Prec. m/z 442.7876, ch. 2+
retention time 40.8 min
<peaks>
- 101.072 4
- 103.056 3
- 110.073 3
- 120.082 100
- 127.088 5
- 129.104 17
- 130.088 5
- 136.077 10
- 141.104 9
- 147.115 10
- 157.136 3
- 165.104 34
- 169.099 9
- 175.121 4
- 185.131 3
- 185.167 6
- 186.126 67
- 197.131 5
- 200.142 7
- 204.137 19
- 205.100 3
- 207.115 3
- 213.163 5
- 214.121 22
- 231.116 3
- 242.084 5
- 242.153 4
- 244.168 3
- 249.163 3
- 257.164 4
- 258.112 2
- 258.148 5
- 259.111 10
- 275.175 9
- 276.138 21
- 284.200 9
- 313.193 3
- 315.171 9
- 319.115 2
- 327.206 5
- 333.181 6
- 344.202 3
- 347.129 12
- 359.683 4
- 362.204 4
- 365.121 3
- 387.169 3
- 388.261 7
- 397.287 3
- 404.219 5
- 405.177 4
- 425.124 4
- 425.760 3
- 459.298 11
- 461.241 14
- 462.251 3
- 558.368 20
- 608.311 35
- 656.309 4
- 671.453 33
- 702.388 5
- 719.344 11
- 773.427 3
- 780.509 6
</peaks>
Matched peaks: 101.072 Q immonium, 129.104 y1-H2O, 130.088 y1-NH3, 147.115 y1, 186.126 a2, 214.121 b2, 257.164 y2-H2O, 258.148 y2-NH3, 275.175 y2, 284.200 internal IVA, 313.193 internal ALQ, 327.206 b3, 388.261 y3, 397.287 internal IVAL, 459.298 y4, 558.368 y5, 671.453 y6
Sequence: NVIVALQK
Confidence: high, 95%
PTMs: none; Molecular formula: C40H73N11O11; Calculated mass: 883.5491 Da; Mass error: +13.0 ppm; Backbone bonds with an ion: 6 of 7; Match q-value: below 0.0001; Observed mass: 883.561 Da; Residues whose order the peaks leave open: N1-V2

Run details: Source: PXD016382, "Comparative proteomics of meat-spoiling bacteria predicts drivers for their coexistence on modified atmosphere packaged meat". The proteins had been digested by trypsin. Which instrument and fragmentation? Q Exactive HF-X and HCD.